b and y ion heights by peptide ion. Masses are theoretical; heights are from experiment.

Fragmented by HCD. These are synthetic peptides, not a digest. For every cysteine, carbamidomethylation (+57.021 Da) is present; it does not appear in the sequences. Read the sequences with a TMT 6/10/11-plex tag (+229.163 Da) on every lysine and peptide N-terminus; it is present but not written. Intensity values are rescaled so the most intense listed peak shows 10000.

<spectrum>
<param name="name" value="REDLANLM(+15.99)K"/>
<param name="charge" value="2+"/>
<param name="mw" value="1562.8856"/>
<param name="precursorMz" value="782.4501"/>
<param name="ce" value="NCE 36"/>
<x>376.276 386.271 630.341 750.438 928.505 934.559</x>
<h>400 200 700 10000 100 100</h>
<annotation>"y1" "b1" "b3" "y4" "b6" "y6"</annotation>
</spectrum>

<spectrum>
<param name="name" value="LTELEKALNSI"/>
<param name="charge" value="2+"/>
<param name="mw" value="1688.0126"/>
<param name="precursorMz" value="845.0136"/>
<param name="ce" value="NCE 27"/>
<x>343.254 444.302 573.345 586.868 622.387 678.929 686.429 735.950 779.466 815.471 874.556 1003.599 1116.683 1346.773</x>
<h>4700 1400 2300 2800 4500 7300 1400 10000 6899 2100 2600 1400 2100 2400</h>
<annotation>"b1" "b2" "b3" "b6++" "b7++" "b8++" "b4" "b9++" "b10++" "b5" "y6" "y7" "y8" "y10"</annotation>
</spectrum>

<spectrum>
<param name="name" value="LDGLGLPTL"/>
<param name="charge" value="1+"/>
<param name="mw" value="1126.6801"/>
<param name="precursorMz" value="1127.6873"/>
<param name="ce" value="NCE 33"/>
<x>233.150 330.202 343.254 443.286 458.281 515.303 628.387 685.408 798.492 895.545 996.593</x>
<h>200 1100 1000 100 3799 1600 2700 10000 9800 300 600</h>
<annotation>"y2" "y3" "b1" "y4" "b2" "b3" "b4" "b5" "b6" "b7" "b8"</annotation>
</spectrum>

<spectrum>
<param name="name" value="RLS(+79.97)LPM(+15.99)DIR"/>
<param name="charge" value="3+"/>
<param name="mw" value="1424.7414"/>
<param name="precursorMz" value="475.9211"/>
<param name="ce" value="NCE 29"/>
<x>175.119 193.639 250.181 288.203 324.163 333.681 403.230 569.780 647.318</x>
<h>600 100 100 10000 300 500 100 4099 700</h>
<annotation>"y1" "b1++" "b2++" "y2" "y5++" "b3++" "y3" "b7++" "y5"</annotation>
</spectrum>

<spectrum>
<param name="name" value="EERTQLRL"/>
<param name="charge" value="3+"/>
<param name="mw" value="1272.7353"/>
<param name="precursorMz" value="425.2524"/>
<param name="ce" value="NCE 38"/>
<x>132.102 288.203 322.682 359.213 393.751 401.287 437.235 458.272 488.255 493.777 529.346 630.393</x>
<h>3401 3899 3000 10000 3301 3201 5498 4800 4600 3401 3301 2900</h>
<annotation>"y1" "y2" "b3++" "b1" "y6++" "y3" "b5++" "y7++" "b2" "b6++" "y4" "y5"</annotation>
</spectrum>

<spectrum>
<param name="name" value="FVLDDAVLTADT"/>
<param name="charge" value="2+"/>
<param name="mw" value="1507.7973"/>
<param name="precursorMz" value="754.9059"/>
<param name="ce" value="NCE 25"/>
<x>120.066 235.092 306.130 377.239 407.177 476.307 520.261 589.391 619.330 704.418 819.445 890.482 989.551 1102.635 1203.682 1274.719</x>
<h>300 1400 400 100 1500 300 1200 400 100 500 1200 6802 10000 4600 1400 400</h>
<annotation>"y1" "y2" "y3" "b1" "y4" "b2" "y5" "b3" "y6" "b4" "b5" "b6" "b7" "b8" "b9" "b10"</annotation>
</spectrum>

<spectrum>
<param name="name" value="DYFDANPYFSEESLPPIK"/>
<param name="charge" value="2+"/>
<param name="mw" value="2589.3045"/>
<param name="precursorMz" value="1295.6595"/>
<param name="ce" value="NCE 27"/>
<x>345.197 376.276 508.260 586.413 655.329 683.465 770.356 796.549 841.393 883.581 955.436 1012.624 1141.667 1215.552 1228.699 1362.620 1375.767 1449.652 1578.695 1635.883 1820.963 1907.854</x>
<h>500 1300 300 500 400 10000 1899 500 700 500 2300 300 100 400 400 400 200 100 100 500 100 400</h>
<annotation>"b1" "y1" "b2" "y3" "b3" "y4" "b4" "y5" "b5" "y6" "b6" "y7" "y8" "b8" "y9" "b9" "y10" "b10" "b11" "y12" "y14" "b14"</annotation>
</spectrum>

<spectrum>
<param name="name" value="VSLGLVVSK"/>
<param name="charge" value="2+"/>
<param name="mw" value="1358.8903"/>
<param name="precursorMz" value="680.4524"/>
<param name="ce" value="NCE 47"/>
<x>329.239 376.276 416.271 463.308 529.355 562.376 586.376 661.445 699.460 774.529 798.529 831.550 897.597 944.634 1031.666</x>
<h>8198 4099 9302 6602 3201 3301 10000 1700 5801 300 2100 800 500 200 400</h>
<annotation>"b1" "y1" "b2" "y2" "b3" "y3" "b4" "y4" "b5" "y5" "b6" "y6" "b7" "y7" "y8"</annotation>
</spectrum>

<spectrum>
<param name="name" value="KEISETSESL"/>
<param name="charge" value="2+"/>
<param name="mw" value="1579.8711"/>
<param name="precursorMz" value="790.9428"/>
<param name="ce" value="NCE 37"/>
<x>132.102 219.134 523.318 573.842 587.428 617.358 681.879 725.396 829.555 916.587 1045.629 1146.677 1233.709</x>
<h>1899 3401 10000 8198 1899 7002 6299 2400 1400 1100 1899 900 600</h>
<annotation>"y1" "y2" "b5++" "b6++" "b1" "b7++" "b8++" "b9++" "b3" "b4" "b5" "b6" "b7"</annotation>
</spectrum>

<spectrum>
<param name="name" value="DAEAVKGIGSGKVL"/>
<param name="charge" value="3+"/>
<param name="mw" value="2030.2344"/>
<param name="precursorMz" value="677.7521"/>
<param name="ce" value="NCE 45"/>
<x>231.170 345.197 416.234 536.824 545.277 565.335 588.428 616.314 621.877 645.450 650.387 658.937 693.903 715.382 722.414 732.482 743.990 789.503 844.030 902.587 959.609 1072.640 1129.662 1299.767</x>
<h>2100 7500 2900 1600 10000 2100 500 9502 800 1400 800 600 500 4299 400 600 700 3799 500 1000 2900 500 500 300</h>
<annotation>"y2" "b1" "b2" "b6++" "b3" "b7++" "y3" "b4" "b8++" "y4" "b9++" "y9++" "b10++" "b5" "b11++" "y5" "y11++" "y6" "y13++" "y7" "y8" "b6" "b7" "b9"</annotation>
</spectrum>